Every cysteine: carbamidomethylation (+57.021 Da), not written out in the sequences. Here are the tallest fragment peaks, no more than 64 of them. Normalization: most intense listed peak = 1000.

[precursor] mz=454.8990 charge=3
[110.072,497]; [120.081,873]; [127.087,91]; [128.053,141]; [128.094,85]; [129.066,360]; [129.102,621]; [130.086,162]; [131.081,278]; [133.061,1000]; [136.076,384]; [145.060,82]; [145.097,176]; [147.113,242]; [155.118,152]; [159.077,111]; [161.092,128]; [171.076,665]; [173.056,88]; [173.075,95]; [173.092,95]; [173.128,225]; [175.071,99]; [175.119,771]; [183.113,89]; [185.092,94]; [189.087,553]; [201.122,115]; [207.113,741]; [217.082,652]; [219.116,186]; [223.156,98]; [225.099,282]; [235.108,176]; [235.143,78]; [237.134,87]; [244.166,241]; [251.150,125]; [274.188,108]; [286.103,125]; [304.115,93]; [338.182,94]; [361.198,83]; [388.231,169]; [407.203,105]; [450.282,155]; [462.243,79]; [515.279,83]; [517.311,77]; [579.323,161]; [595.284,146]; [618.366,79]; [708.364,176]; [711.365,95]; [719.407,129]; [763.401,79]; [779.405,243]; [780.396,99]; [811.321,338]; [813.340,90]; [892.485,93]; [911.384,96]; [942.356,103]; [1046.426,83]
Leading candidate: M(+15.99)VSHLAEEFKR
Reliability: 98%
Mods: oxidation on M1; Monoisotopic mass: 1361.6762 Da; Precursor mass error: -0.7 ppm; Bond coverage: 7 of 10; Order taken from the database: M1-S3, F9-K10
Labelled peaks: Imm-H = 110.072, Imm-F = 120.081, y_1 = 175.119, b_2-CH4SO = 183.113, a_2 = 219.116, internal SHL = 338.182, b_4-CH4SO = 407.203, y_3 = 450.282, y_8²⁺ = 515.279, y_4 = 579.323, y_5 = 708.364, y_6 = 779.405, y_7 = 892.485

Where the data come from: Origin (species): Mus musculus. Sample details: material: testis; genotype: wild type; time: adult; extract: immunoprecipitate. Protease used: trypsin. Instrument: Q Exactive. Fragment m/z values are singly charged equivalents where a charge could be assigned, and as recorded otherwise.